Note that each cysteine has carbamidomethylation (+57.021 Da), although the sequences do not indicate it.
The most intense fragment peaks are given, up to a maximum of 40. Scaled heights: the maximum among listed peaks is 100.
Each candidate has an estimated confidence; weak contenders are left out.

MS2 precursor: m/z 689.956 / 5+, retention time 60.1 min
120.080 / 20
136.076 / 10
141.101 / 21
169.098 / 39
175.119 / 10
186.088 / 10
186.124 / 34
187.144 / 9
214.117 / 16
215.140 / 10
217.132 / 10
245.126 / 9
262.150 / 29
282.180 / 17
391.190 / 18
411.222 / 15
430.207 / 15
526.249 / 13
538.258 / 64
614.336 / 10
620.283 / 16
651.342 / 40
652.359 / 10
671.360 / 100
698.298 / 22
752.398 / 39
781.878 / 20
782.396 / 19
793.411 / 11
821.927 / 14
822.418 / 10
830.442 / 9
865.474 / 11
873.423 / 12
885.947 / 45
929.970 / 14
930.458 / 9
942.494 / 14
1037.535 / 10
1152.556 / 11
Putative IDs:
  AGAHKQEAHLALNPFGQIPALEDGDLTLFESR: almost certain
PTMs: none; Formula: C153H237N43O48; Theoretical neutral mass: 3444.7426 Da; Bonds covered: 16 of 31; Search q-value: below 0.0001; Measured neutral mass: 3444.744 Da
Fragment ions:
mz,ion
120.080,imm(F)
141.101,int. PA-CO
169.098,int. PA
175.119,y1
186.088,int. GQ
187.144,int. LT-CO
215.140,int. LT
245.126,y2-NH3
262.150,y2
282.180,int. IPA
391.190,y3
411.222,int. PALE
430.207,int. PFGQ
526.249,int. PALED
538.258,y4
614.336,b12(2+)
651.342,y5
671.360,b13(2+)
752.398,y6
781.878,y14(2+)
793.411,b15(2+)
821.927,b16(2+)
865.474,y7
885.947,b17(2+)
930.458,b9
942.494,b18(2+)
1037.535,y9
1152.556,y10

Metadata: Species sampled: Arabidopsis thaliana. Conditions of this sample: strain: Col-0; material: seedling nuclei; time: 15-day-old seedlings; medium: MS medium with 1% sucrose; extract: nuclear protein extract. Digestion was done with trypsin. Which instrument? Q Exactive Plus.